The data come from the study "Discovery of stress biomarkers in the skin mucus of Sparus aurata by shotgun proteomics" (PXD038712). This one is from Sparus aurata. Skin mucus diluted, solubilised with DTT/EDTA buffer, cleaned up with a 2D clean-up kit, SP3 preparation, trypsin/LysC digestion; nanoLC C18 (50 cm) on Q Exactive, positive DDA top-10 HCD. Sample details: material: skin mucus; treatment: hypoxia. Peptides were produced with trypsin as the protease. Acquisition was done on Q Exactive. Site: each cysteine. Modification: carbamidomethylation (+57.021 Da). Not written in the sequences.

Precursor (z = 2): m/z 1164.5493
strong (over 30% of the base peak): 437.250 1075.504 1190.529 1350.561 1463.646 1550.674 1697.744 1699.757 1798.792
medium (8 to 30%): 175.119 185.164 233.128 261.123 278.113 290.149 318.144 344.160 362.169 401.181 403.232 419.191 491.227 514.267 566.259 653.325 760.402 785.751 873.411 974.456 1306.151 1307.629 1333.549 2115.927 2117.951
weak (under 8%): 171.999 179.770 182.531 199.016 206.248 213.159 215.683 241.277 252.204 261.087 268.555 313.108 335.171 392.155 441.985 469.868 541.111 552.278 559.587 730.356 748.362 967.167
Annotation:
y1 +R 175.12
y3 +YV 437.25
y4 +D 552.28
y5 +T 653.33
y7 +GY 873.41
y8 +T 974.46
y9 +T 1075.50
y10 +D 1190.53
y11 +C 1350.56
y12 +I 1463.65
y13 +S 1550.67
y14 +F 1697.74
y15 +T 1798.79
y18 +GPY 2115.93
b2 +VL 213.16
b7-H2O 760.40
a2 185.16
PY-CO internal 233.13
PY internal 261.12
GPY internal 318.14
PYT-H2O internal 344.16
PYT internal 362.17
GPYT internal 419.19
Possible identities:
1. VLGPYTFSICDTTGYTDYVR 0.99
Modified residues: only the fixed ones
Error: +2.6 ppm
Matched intensity: 69%
Source protein: E1 ubiquitin-activating enzyme (uba1, A0A671UQN0)
Protein's organism: Sparus aurata
Precursor neutral mass: 2327.084 Da
Order not shown by the fragments: V1-L2, G3-Y5, G14-Y15, Y18-V19